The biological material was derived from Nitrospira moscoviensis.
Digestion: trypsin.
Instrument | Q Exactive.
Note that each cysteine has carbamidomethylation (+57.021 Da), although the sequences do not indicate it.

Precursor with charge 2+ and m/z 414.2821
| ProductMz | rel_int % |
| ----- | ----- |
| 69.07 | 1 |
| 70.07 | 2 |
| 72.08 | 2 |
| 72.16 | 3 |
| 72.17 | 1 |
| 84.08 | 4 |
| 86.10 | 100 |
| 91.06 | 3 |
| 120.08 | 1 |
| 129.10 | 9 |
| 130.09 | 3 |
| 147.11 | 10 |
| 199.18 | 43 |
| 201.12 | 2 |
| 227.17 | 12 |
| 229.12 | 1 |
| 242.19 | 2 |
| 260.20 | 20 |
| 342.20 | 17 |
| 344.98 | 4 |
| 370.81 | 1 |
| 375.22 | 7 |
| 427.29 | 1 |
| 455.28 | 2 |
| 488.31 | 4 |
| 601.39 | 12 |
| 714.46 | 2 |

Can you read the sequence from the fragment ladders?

In neutral form, the 2+ precursor at m/z 414.2821 has a mass of 826.550 Da.

y series, C-terminal residue first, counted from water plus a proton (19.018):
y1 147.11: +128.09 = K
y2 260.20: +113.09 = L/I
y3 375.22: +115.02 = D
y4 488.31: +113.09 = L/I
y5 601.39: +113.08 = L/I
Subtracting the last y ion from MH+: 226.17 = possibly L/I + L/I

Partial sequence: [226.17]LLDLK. L = Leu or Ile.

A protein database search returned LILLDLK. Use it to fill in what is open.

226.17: LI, 226.168 by calculation
Its calculated mass is 826.553 Da, and the precursor gives 826.550.

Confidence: fairly high
Runners-up: LIIIDIK, very low
Assigned peaks (top candidate): 84.08 (immonium K-NH3), 86.10 (immonium L/I), 129.10 (y1-H2O), 130.09 (y1-NH3), 147.11 (y1), 199.18 (a2), 201.12 (internal LD-CO), 227.17 (b2), 229.12 (internal LD), 242.19 (y2-H2O), 260.20 (y2), 342.20 (internal LLD), 375.22 (y3), 455.28 (internal ILLD), 488.31 (y4), 601.39 (y5)